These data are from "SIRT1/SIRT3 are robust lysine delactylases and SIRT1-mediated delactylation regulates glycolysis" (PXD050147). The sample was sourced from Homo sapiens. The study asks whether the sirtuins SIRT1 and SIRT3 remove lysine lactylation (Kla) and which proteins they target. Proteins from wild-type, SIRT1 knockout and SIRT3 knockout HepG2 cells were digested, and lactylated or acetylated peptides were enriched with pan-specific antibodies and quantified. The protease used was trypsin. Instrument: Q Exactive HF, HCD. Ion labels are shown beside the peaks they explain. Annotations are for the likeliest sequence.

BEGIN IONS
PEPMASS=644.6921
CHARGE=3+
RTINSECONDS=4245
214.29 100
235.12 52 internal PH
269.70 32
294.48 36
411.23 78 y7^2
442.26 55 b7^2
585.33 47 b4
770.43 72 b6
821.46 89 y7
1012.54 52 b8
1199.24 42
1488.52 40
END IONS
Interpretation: RK[+72.0211]DLANLEVPHELPTK
Conf.: 0.40
Observed mass: 1931.054 Da